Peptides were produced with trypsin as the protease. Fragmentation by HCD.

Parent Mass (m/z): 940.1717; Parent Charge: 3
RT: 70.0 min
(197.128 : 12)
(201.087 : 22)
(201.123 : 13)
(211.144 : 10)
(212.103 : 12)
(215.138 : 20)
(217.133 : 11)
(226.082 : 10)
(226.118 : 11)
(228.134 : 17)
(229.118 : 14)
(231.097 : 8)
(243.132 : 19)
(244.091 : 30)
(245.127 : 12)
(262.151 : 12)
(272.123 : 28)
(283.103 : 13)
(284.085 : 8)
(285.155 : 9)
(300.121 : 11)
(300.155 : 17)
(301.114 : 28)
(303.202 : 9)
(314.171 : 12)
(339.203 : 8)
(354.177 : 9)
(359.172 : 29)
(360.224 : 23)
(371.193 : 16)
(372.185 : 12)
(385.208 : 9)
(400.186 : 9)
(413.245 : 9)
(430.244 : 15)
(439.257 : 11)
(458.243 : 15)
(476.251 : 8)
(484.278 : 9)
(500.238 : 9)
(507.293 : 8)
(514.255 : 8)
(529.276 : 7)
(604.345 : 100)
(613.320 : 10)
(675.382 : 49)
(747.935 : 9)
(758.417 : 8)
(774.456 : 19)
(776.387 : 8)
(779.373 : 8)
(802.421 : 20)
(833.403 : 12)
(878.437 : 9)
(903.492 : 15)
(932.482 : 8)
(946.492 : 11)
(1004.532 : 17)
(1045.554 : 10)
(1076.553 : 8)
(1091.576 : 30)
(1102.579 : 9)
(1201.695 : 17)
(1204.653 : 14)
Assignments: 303.202: y3 +GVK, 360.224: y4 +G, 507.293: y5 +F, 604.345: y6 +P, 675.382: y7 +A, 774.456: y8 +V, 903.492: y9 +E, 1004.532: y10 +T, 1091.576: y11 +S, 1204.653: y12 +I, 802.421: y16++, 300.155: b3 +VAE, 371.193: b4 +A, 484.278: b5 +L, 613.320: b6 +E, 776.387: b7 +Y, 833.403: b8 +G, 946.492: b9 +L, 1045.554: b10 +V, 1102.579: b11 +G, 201.087: internal-AE, 201.123: internal-IS, 215.138: internal-LE-CO, 217.133: internal-PF-CO, 226.082: internal-NE-H2O, 228.134: internal-IN, 229.118: internal-EV, 231.097: internal-TE, 243.132: internal-LE, 244.091: internal-NE, 245.127: internal-PF, 272.123: internal-AEA, 283.103: internal-NEG-H2O, 285.155: internal-GIN, 301.114: internal-NEG, 314.171: internal-EAL, 359.172: internal-PFGG, 385.208: internal-AEAL, 400.186: internal-NEGV, 458.243: internal-PFGGV
Candidate: VAEALEYGLVGINEGVISTEVAPFGGVK
Estimated confidence: 0.99
Modified residues: none
Mass error: +4.7 ppm
Explained intensity: 76%
Precursor neutral mass: 2817.493 Da
Order taken from the database: V1-E3, N13-V16, G26-K28